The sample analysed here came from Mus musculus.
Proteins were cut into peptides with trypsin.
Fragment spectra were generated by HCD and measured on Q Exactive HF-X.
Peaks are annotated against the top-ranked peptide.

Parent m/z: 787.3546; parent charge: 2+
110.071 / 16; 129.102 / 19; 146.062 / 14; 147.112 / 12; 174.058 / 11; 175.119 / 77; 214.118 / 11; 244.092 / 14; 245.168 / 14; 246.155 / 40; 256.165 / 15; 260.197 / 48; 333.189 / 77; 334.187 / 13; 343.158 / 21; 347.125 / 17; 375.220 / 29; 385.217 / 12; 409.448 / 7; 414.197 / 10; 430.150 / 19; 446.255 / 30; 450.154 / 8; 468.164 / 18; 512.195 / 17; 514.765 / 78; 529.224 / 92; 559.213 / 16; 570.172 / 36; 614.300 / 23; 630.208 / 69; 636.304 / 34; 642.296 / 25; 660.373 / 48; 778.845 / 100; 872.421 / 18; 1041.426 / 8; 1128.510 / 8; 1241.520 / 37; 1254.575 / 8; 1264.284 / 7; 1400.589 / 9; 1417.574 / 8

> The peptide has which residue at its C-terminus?
That is arginine (R).

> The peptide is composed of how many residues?
A total of 13 residues.

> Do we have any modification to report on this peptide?
Yes. What should be reported: acetylation on the N-terminus.

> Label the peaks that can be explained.
y1 +R: 175.12
y3 +GT: 333.19
y8: 872.42
y9++ +R: 514.77
y11++ +QD: 636.30
b1 +[+42.0106]-M: 174.06
b8: 1041.43
b10 +AE: 1241.52
y11-NH3: 1254.58
a1: 146.06
prec-NH3++: 778.85
internal-QD: 244.09
Imm-H: 110.07

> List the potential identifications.
[+42.0106]-MEQDRTTHAEGTR
Estimated probability: 99%
Lower-ranked matches: none